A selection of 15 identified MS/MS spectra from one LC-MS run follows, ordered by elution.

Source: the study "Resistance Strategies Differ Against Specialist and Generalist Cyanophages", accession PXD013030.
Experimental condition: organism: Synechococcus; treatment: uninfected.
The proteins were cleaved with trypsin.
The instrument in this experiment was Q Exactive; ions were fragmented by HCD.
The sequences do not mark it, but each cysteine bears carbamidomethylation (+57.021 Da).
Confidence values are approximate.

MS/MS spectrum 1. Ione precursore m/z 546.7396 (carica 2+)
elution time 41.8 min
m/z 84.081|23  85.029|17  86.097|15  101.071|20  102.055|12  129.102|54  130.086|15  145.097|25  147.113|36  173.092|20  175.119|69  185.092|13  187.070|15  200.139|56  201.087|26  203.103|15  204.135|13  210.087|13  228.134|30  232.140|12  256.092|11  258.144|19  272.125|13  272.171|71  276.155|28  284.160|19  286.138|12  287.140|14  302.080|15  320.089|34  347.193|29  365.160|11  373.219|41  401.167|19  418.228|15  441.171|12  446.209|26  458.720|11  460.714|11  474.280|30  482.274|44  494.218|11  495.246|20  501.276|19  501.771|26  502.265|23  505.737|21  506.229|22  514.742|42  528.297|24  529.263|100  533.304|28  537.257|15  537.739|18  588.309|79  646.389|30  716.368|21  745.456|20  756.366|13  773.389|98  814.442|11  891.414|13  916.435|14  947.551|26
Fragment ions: y1 175.119 | y2 272.171 | y3 373.219 | y4 501.276 | y5 588.309 | y6 716.368 | y7 773.389 | y8 2+ 460.714 | b3 320.089 | y7-NH3 756.366 | b3-CH4SO 256.092 | b3-H2O 302.080 | b5-CH4SO 441.171 | precursor-CH4SO 2+ 514.742 | precursor-H2O 2+ 537.739 | immonium Q 101.071
Possible peptides: {"DGM(ox)GQSQTPR": "99%"}
Order taken from the database: D1-G2

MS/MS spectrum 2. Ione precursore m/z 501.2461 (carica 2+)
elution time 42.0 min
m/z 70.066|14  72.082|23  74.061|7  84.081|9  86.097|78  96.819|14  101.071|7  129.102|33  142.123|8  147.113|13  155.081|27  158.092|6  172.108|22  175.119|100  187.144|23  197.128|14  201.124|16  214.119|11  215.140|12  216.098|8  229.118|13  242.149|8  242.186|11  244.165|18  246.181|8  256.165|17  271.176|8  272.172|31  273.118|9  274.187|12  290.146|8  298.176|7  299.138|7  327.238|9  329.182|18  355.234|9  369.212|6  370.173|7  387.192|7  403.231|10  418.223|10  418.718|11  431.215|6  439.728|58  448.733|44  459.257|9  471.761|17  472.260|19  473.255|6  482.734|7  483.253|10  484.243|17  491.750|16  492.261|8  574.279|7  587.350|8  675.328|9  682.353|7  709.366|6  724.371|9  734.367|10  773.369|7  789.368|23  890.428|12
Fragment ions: y1 175.119 | y2 274.187 | y7 773.369 | b2 229.118 | b4 387.192 | y1-NH3 158.092 | a2 201.124 | immonium V 72.082
Possible peptides: {"VEASM(ox)GHVR": "95%"}
Order taken from the database: V1-E2, A3-S4, M5-H7

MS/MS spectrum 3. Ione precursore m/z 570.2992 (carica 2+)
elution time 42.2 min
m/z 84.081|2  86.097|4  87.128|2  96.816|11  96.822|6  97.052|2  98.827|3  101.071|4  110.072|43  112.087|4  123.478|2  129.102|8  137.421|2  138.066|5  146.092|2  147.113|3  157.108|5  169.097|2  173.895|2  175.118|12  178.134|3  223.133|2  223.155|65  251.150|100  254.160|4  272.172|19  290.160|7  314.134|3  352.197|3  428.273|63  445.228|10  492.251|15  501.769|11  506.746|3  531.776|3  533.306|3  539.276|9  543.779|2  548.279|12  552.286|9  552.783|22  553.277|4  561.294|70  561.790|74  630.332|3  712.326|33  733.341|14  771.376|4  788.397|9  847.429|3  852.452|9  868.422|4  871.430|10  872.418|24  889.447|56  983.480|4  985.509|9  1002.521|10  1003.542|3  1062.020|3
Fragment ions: y1 175.118 | y2 272.172 | y3 428.273 | y5 630.332 | y7 788.397 | y8 889.447 | y8 2+ 445.228 | y9 1002.521 | y9 2+ 501.769 | b2 251.150 | b3 352.197 | b7 712.326 | b8 868.422 | y1-H2O 157.108 | y2-H2O 254.160 | y7-NH3 771.376 | y8-H2O 871.430 | y8-NH3 872.418 | y9-NH3 985.509 | b5-H2O 492.251 | a2 223.155 | precursor-H2O 2+ 561.294 | precursor-NH3 2+ 561.790 | immonium L/I 86.097 | immonium H 110.072 | immonium R-NH3 112.087
Possible peptides: {"HLTGTSDRPR": "99%"}
Order taken from the database: G4-T5, S6-D7

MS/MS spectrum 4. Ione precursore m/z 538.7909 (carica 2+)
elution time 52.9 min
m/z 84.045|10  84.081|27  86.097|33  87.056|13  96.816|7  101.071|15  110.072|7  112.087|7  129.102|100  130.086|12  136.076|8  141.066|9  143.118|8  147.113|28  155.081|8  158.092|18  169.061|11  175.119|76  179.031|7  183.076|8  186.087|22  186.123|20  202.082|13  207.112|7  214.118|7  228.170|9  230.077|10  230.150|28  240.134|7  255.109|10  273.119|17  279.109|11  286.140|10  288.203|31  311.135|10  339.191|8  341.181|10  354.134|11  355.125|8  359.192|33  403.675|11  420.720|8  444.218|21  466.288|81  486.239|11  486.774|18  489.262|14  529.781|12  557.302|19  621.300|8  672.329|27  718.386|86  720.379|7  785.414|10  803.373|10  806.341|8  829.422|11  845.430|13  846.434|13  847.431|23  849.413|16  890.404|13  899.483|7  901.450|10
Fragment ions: y1 175.119 | y5 621.300 | y6 720.379 | y7 849.413 | y8 2+ 489.262 | b2 228.170 | y1-NH3 158.092 | y4-CH4SO 444.218 | y5-CH4SO 557.302 | y7-CH4SO 785.414 | precursor-H2O 2+ 529.781 | immonium E-H2O 84.045 | immonium K-NH3 84.081 | immonium L/I 86.097 | immonium R-NH3 112.087
Possible peptides: {"VKEVLDAM(ox)R": "99%"}
Order taken from the database: L5-M8

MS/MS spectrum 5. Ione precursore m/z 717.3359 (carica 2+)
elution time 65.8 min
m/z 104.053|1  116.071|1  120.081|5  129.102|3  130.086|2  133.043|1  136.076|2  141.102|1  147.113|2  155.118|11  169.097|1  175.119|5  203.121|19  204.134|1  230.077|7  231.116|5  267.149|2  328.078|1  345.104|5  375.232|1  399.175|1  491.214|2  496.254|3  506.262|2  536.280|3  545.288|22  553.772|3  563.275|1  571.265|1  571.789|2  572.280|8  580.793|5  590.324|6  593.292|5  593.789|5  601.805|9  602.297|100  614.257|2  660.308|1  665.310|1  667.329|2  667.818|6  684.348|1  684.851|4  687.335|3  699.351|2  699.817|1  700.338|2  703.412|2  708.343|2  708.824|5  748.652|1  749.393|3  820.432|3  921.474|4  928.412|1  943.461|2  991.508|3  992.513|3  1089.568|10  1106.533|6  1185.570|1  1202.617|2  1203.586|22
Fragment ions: y1 147.113 | y4 506.262 | y6 749.393 | y7 820.432 | y8 921.474 | y9 992.513 | y10 1089.568 | y10 2+ 545.288 | y12 2+ 660.308 | b2 230.077 | b3 345.104 | b9 928.412 | y1-H2O 129.102 | y1-NH3 130.086 | y10-H2O 2+ 536.280 | b3-NH3 328.078 | precursor-NH3 2+ 708.824 | immonium F 120.081
Possible peptides: {"NDDPATASRPFDK": "99%"}
Order taken from the database: S8-R9, P10-D12

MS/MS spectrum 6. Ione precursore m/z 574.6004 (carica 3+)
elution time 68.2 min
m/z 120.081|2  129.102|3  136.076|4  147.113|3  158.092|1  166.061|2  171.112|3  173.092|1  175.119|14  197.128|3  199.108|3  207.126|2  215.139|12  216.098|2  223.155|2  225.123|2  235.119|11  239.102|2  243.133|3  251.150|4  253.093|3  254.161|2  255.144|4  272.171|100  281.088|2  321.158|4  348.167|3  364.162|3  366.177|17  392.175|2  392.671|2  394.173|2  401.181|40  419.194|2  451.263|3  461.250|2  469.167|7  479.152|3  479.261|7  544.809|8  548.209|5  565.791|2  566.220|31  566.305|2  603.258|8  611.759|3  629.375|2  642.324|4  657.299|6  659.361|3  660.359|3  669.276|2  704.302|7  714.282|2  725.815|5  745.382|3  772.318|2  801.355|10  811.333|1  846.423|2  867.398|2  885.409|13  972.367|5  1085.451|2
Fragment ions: y1 175.119 | y2 272.171 | y7 2+ 419.194 | b3 366.177 | b4 479.261 | b5 642.324 | b7 885.409 | b12 2+ 725.815 | y1-NH3 158.092 | y2-H2O 254.161 | y2-NH3 255.144 | b3-H2O 348.167 | b4-H2O 461.250 | b7-H2O 867.398 | a4 451.263 | PH-CO internal 207.126 | HL-CO internal 223.155 | PH internal 235.119 | HL internal 251.150 | DH internal 253.093 | PHE internal 364.162 | HESD internal 469.167 | PHESD internal 566.220 | immonium Y 136.076
Possible peptides: {"IDHLYQDPHESDPR": "90%"}
Order taken from the database: I1-H3, Q6-D7, P8-D12

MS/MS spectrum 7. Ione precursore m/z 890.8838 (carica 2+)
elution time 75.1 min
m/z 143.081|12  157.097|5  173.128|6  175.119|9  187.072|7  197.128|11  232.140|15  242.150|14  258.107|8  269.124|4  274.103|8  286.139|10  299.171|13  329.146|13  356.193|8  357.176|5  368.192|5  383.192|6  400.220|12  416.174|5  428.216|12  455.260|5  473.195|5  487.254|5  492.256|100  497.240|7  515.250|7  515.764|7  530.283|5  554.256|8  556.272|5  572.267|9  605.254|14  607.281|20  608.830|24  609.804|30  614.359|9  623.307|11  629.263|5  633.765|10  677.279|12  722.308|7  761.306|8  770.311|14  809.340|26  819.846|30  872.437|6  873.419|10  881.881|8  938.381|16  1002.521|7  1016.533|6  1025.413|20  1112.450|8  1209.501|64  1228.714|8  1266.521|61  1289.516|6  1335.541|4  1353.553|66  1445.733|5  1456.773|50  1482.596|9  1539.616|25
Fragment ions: y1 175.119 | y2 232.140 | y4 492.256 | y5 607.281 | y6 722.308 | y7 809.340 | y8 938.381 | y9 1025.413 | y10 1112.450 | y11 1209.501 | y11 2+ 605.254 | y12 1266.521 | y12 2+ 633.765 | y13 1353.553 | y13 2+ 677.279 | y14 1482.596 | y15 1539.616 | y15 2+ 770.311 | y16 2+ 819.846 | b2 143.081 | b3 242.150 | b4 299.171 | b5 428.216 | b6 515.250 | b7 572.267 | b14 1289.516 | y13-H2O 1335.541 | y15-H2O 2+ 761.306 | b6-H2O 497.240 | b7-H2O 554.256 | a5 400.220 | a6 487.254 | precursor-H2O 2+ 881.881 | VG internal 157.097 | GE internal 187.072 | GES internal 274.103 | VGE internal 286.139 | SGPS internal 329.146 | AVGE internal 357.176
Possible peptides: {"AAVGESGPSSESDDPYGR": "99%"}
Order taken from the database: P15-Y16

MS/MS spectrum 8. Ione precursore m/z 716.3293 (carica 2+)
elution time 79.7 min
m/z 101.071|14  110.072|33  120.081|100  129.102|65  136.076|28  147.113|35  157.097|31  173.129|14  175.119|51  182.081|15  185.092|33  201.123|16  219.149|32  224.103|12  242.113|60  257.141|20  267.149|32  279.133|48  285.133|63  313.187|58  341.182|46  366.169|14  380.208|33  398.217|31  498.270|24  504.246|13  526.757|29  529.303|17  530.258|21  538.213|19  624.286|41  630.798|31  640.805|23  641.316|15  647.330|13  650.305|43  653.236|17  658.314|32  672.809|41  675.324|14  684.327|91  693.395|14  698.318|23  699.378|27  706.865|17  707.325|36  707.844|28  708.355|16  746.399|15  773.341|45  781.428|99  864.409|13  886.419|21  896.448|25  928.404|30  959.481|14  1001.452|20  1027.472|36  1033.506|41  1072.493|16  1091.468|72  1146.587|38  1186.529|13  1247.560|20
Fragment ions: y1 147.113 | y4 538.213 | y7 928.404 | y8 1091.468 | y10 1247.560 | y10 2+ 624.286 | y11 2+ 672.809 | b2 185.092 | b3 242.113 | b4 341.182 | b5 504.246 | y1-H2O 129.102 | y7-CH4SO 864.409 | y8-CH4SO 1027.472 | b3-H2O 224.103 | a2 157.097 | a4 313.187 | precursor-CH4SO 2+ 684.327 | precursor-H2O 2+ 707.325 | immonium F 120.081 | immonium Y 136.076
Possible peptides: {"SPGVYFKDEM(ox)DK": "99%"}
Order taken from the database: F6-D8, E9-D11

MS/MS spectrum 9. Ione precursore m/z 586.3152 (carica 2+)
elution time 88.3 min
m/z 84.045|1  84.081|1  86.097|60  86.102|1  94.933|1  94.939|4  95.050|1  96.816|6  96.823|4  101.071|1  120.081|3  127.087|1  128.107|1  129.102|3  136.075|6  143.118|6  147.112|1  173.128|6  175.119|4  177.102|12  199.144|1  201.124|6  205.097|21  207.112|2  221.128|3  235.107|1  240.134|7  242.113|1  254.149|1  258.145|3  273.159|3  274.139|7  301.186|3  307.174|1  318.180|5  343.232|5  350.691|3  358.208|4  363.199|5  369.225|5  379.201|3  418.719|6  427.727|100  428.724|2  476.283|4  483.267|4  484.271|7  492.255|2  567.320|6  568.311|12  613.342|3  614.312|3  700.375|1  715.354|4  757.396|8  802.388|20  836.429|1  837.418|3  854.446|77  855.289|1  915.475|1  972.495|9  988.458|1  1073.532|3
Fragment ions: y1 175.119 | y3 363.199 | y4 476.283 | y5 613.342 | y5 2+ 307.174 | y6 700.375 | y6 2+ 350.691 | y7 757.396 | y7 2+ 379.201 | y8 854.446 | y8 2+ 427.727 | y9 2+ 484.271 | b2 205.097 | b3 318.180 | y8-NH3 837.418 | y8-H2O 2+ 418.719 | a2 177.102 | IS-CO internal 173.128 | IS internal 201.124 | PGS internal 242.113 | PGSHI internal 492.255 | immonium L/I 86.097 | immonium F 120.081
Possible peptides: {"GFIPGSHISTR": "99%"}
Order taken from the database: G1-F2, S9-T10

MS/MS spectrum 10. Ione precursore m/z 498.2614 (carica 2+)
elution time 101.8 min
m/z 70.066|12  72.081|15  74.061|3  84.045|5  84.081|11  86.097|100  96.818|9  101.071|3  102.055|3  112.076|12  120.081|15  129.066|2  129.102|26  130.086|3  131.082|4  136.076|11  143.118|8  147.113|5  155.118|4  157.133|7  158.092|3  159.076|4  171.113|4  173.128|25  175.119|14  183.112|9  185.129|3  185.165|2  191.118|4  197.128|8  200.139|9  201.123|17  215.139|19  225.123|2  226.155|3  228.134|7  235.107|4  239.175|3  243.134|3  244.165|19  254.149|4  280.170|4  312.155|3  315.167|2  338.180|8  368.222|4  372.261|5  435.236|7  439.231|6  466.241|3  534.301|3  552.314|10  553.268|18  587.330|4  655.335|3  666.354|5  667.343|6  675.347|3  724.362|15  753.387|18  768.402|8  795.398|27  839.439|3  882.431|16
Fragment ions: y1 175.119 | y2 338.180 | y3 439.231 | y4 552.314 | y5 667.343 | y6 724.362 | y7 795.398 | y8 882.431 | b2 201.123 | y1-NH3 158.092 | y4-H2O 534.301 | b2-H2O 183.112 | b3-H2O 254.149 | a2 173.128 | a3 244.165 | AG-CO internal 101.071 | AG internal 129.066 | SA-CO internal 131.082 | SA internal 159.076 | LT-H2O internal 197.128 | LT internal 215.139 | immonium T 74.061 | immonium L/I 86.097 | immonium Y 136.076
Possible peptides: {"LSAGDLTYR": "99%"}
Order taken from the database: none

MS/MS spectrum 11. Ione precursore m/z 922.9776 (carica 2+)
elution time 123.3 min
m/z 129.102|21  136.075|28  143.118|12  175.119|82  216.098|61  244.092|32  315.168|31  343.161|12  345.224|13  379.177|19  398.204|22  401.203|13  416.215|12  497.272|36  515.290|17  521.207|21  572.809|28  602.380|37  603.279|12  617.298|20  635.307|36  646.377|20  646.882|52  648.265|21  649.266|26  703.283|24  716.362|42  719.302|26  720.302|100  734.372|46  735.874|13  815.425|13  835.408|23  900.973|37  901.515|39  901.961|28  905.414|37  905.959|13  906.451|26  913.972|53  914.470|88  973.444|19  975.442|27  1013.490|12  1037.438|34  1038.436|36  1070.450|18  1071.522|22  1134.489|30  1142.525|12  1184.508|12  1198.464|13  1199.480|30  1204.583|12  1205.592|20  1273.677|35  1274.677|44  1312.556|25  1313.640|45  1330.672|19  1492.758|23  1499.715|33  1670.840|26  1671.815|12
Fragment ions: y1 175.119 | y5 602.380 | y8 901.515 | y10 2+ 572.809 | y12 1330.672 | b2 216.098 | b3 315.168 | b4 416.215 | b16 1670.840 | y12-NH3 1313.640 | b4-H2O 398.204 | b5-H2O 497.272 | precursor-H2O 2+ 913.972 | precursor-NH3 2+ 914.470 | IESA internal 401.203
Possible peptides: {"SQVTVGENEGIESALRR": "99%"}
Order taken from the database: S1-Q2, G6-E7, N8-E9, G10-E12, S13-R16

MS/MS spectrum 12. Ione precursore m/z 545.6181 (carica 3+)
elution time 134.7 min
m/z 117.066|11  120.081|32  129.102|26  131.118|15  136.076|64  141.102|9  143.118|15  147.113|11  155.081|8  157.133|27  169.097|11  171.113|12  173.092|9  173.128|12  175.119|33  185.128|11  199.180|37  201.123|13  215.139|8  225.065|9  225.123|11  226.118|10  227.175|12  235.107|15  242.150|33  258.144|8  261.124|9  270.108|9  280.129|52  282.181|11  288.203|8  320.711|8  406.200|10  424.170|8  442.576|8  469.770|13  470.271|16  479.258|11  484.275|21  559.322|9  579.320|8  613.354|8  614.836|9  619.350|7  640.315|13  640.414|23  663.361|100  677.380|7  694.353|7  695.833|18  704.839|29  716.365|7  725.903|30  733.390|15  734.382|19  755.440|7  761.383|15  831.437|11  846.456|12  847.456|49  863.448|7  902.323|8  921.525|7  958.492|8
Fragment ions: y1 175.119 | y5 559.322 | y8 921.525 | y11 2+ 640.315 | y12 2+ 704.839 | y13 2+ 761.383 | b2 227.175 | y12-H2O 2+ 695.833 | a2 199.180 | immonium F 120.081
Possible peptides: {"LLENEDSFKELAAR": "90%"}
Order taken from the database: N4-D6, S7-K9, E10-A13

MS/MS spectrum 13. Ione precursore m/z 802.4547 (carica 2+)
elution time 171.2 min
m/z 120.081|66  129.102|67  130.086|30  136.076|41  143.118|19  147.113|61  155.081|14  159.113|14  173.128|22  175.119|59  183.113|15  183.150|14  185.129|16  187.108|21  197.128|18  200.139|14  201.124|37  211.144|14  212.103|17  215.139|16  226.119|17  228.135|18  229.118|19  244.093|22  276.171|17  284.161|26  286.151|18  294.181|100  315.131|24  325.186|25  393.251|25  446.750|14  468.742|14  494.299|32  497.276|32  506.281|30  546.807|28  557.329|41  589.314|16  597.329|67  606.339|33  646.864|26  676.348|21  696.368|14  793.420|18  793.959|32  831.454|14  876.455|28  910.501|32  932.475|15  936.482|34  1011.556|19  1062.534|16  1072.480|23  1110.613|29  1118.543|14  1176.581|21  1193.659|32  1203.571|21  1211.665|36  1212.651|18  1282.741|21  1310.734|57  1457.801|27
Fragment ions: y1 147.113 | y2 294.181 | y3 393.251 | y4 494.299 | b2 286.151 | b6 696.368 | b8 910.501 | b9 1011.556 | b9 2+ 506.281 | b10 1110.613 | b11 1211.665 | b11 2+ 606.339 | b12 1310.734 | b13 1457.801 | y1-H2O 129.102 | y1-NH3 130.086 | y2-H2O 276.171 | b8-H2O 2+ 446.750 | b9-H2O 2+ 497.276 | b10-H2O 2+ 546.807 | b11-H2O 1193.659 | b11-H2O 2+ 597.329 | b12-H2O 2+ 646.864 | a12 1282.741 | TV-CO internal 173.128 | TV-H2O internal 183.113 | PL-CO internal 183.150 | LA internal 185.129 | TI-H2O internal 197.128 | TV internal 201.124 | PL internal 211.144 | TI internal 215.139 | immonium F 120.081
Possible peptides: {"REPLAETITVTVFK": "99%"}
Order taken from the database: R1-E2, P3-E6, T7-I8

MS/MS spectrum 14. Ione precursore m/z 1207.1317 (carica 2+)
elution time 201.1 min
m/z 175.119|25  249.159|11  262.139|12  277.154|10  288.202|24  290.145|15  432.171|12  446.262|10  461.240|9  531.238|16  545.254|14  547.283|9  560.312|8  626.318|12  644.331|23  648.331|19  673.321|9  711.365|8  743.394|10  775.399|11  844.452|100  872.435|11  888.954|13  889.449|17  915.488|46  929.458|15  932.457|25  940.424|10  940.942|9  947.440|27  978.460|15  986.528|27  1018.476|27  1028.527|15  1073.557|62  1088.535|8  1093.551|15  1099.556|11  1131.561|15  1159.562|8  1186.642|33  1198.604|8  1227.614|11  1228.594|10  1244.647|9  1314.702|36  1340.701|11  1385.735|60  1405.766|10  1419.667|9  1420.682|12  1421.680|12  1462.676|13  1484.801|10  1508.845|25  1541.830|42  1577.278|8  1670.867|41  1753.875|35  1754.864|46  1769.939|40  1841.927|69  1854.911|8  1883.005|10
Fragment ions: y1 175.119 | y2 288.202 | y5 547.283 | y6 648.331 | y8 844.452 | y9 915.488 | y10 986.528 | y11 1073.557 | y12 1186.642 | y13 1314.702 | y14 1385.735 | y15 1484.801 | y16 1541.830 | y17 1670.867 | y18 1769.939 | y19 1883.005 | b6 531.238 | b7 644.331 | b8 743.394 | b9 872.435 | b10 929.458 | b11 1028.527 | b12 1099.556 | b13 1227.614 | b14 1340.701 | b7-H2O 626.318
Possible peptides: {"VDGSTAIVEGVAQLSAAPVTGSDLR": "99%"}
Order taken from the database: V1-A6, P18-V19, G21-D23

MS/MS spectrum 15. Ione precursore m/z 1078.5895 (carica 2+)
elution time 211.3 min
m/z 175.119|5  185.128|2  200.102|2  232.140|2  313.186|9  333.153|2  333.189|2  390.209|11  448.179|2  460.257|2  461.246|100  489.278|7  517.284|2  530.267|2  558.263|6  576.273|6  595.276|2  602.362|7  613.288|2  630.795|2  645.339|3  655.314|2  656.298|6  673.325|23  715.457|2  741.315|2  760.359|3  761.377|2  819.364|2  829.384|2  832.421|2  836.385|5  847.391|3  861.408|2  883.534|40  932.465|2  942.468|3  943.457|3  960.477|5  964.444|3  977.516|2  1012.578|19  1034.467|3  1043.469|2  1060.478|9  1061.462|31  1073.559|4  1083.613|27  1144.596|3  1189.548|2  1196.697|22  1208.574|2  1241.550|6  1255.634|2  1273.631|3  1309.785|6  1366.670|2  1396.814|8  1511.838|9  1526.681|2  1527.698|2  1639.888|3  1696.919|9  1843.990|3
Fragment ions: y1 175.119 | y3 390.209 | y4 489.278 | y5 602.362 | y8 883.534 | y9 1012.578 | y10 1083.613 | y11 1196.697 | y12 1309.785 | y13 1396.814 | y14 1511.838 | y15 1639.888 | y16 1696.919 | y17 1843.990 | b2 185.128 | b3 313.186 | b4 460.257 | b6 645.339 | b7 760.359 | b8 847.391 | b9 960.477 | b10 1073.559 | b11 1144.596 | b12 1273.631 | y18-H2O 2+ 977.516 | b8-H2O 829.384 | b9-H2O 942.468 | b9-NH3 943.457 | b12-H2O 1255.634 | AQ internal 200.102 | QFG internal 333.153 | FGQD internal 448.179
Possible peptides: {"LAQFGQDSLLAEPALLVSQR": "99%"}
Order taken from the database: L1-A2, P13-L15, S18-Q19